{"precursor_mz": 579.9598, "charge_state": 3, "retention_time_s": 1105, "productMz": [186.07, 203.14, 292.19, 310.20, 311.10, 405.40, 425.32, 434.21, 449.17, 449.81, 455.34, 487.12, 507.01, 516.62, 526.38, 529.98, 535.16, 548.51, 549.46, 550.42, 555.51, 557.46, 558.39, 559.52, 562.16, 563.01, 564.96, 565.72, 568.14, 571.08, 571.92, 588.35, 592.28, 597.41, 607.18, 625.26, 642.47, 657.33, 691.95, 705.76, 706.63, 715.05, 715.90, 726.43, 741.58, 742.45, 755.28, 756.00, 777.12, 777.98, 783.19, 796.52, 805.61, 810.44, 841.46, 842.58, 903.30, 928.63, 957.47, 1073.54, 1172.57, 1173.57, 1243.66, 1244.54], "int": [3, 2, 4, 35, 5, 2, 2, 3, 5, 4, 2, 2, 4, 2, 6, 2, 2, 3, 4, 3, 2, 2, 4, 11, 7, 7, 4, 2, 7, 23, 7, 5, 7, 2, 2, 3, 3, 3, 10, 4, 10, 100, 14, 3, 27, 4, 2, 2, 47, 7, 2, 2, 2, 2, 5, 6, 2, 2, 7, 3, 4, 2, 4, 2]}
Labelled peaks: 310.20 y2, 425.32 y3, 625.26 y5, 810.44 y7, 449.17 y8++, 507.01 y9++, 571.08 y10++, 642.47 y12++, 691.95 y13++, 741.58 y14++, 777.12 y15++, 186.07 b1, 455.34 b4, 526.38 b5, 597.41 b6, 726.43 b7, 841.46 b8, 928.63 b9, 657.33 b13++, 715.05 b14++, 796.52 b15++, 292.19 y2-H2O
Call: [Carbamidomethyl]-KAVVAAEDSGKAEDYK - 0.45; or K[Carbamidomethyl]AVVAAEDSGKAEDYK - 0.40
Positional isomers that this scan does not fully resolve.
Protein's organism: Staphylococcus aureus

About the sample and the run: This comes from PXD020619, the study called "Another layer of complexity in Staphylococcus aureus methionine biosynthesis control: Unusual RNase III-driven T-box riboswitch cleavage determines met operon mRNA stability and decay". The biological material was derived from Staphylococcus aureus subsp. aureus str. Newman. Conditions of this sample: strain: Newman; material: cells; medium: chemically defined medium without methionine; treatment: methionine addition after methionine deprivation; dose: 10 mM methionine; time: 240 min after methionine addition; method: Orbitrap Elite, label-free. Enzyme used for proteolysis: trypsin. Peptide fragmentation: CID. Expect fragment mass errors of up to 0.5 m/z.